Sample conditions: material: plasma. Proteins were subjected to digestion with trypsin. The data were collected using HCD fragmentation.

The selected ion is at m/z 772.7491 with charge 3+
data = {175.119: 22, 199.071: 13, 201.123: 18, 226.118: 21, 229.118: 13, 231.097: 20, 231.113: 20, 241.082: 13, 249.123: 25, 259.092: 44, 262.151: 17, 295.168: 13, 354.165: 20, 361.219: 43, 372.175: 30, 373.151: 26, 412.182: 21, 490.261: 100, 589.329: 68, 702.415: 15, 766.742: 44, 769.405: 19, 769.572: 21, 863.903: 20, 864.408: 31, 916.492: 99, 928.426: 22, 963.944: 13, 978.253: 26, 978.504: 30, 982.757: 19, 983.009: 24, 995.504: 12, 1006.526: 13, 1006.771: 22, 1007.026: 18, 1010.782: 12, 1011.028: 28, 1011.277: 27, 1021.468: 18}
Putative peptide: EELLPAQDIKALFVSEEEKK
Chance of being right: 60%
Alternative assignments: nothing close
Observed mass: 2315.225 Da
Peaks accounted for:
- y8, 995.504
- y16++, 916.492
- b2, 259.092
- b3, 372.175
- b2-H2O, 241.082
- b3-H2O, 354.165
- a2, 231.097
- p-H2O+++, 766.742
- internal PAQD, 412.182